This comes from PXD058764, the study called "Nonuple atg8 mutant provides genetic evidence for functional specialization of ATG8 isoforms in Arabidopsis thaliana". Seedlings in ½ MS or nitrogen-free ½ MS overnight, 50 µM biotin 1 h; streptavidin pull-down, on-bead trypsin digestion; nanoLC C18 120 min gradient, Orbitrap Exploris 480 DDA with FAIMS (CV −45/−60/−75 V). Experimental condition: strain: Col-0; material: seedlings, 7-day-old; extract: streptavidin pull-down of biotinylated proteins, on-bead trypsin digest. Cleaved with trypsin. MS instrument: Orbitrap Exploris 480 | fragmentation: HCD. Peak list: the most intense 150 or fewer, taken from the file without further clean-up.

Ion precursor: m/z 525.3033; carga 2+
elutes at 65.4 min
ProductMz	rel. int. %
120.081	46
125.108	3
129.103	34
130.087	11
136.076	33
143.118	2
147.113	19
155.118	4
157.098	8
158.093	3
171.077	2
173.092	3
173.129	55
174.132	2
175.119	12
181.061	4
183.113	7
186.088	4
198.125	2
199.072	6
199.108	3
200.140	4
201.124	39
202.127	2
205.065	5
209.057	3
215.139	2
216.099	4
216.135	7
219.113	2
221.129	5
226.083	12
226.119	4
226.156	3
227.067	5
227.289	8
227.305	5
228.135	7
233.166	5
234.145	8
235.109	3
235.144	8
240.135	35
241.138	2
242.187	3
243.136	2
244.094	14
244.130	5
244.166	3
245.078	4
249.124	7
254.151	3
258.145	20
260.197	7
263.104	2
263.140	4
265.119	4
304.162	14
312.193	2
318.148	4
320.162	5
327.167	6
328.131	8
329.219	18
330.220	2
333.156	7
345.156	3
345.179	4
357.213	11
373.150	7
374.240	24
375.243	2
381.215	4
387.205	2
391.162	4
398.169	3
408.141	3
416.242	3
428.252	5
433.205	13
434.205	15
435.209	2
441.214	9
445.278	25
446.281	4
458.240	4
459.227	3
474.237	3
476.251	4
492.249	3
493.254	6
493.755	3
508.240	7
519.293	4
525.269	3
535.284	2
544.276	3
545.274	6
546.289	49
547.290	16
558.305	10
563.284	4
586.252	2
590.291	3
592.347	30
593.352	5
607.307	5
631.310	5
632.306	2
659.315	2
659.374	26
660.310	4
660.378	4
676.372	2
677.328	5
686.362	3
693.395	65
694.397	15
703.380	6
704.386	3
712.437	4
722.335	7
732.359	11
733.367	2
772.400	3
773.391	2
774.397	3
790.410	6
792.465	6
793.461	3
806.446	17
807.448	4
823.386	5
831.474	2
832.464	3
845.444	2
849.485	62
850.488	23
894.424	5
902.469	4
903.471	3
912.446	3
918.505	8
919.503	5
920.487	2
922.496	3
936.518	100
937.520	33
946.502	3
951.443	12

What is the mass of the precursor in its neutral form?
With 1.00728 as the proton mass, (m/z − 1.00728) × 2 = 1048.592 Da.

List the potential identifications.
- ISGVTFANIK	99%

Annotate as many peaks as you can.
147.113 is y1, 260.197 is y2, 374.240 is y3, 445.278 is y4, 592.347 is y5, 693.395 is y6, 792.465 is y7, 849.485 is y8, 936.518 is y9, 201.124 is b2, 258.145 is b3, 357.213 is b4, 676.372 is b7, 790.410 is b8, 129.103 is y1-H2O, 130.087 is y1-NH3, 242.187 is y2-H2O, 428.252 is y4-NH3, 831.474 is y8-H2O, 832.464 is y8-NH3, 416.242 is y8-H2O 2+, 918.505 is y9-H2O, 183.113 is b2-H2O, 240.135 is b3-H2O, 772.400 is b8-H2O, 773.391 is b8-NH3, 173.129 is a2, 329.219 is a4, 157.098 is int(GV), 158.093 is int(AN-CO), 186.088 is int(AN), 200.140 is int(NI-CO), 219.113 is int(FA), 221.129 is int(TF-CO), 226.119 is int(SGV-H2O), 228.135 is int(NI), 244.130 is int(SGV), 249.124 is int(TF), 320.162 is int(TFA), 333.156 is int(FAN), 345.179 is int(SGVT), 434.205 is int(TFAN), 120.081 is imm F, 174.132 is a2 isotope, 202.127 is b2 isotope, 241.138 is b3-H2O isotope, 330.220 is a4 isotope, 375.243 is y3 isotope, 435.209 is int(TFAN) isotope, 446.281 is y4 isotope, 593.352 is y5 isotope, 694.397 is y6 isotope, 850.488 is y8 isotope, 919.503 is y9-H2O isotope, 937.520 is y9 isotope

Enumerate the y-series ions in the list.
y1, y2, y3, y4, y5, y6, y7, y8 and y9.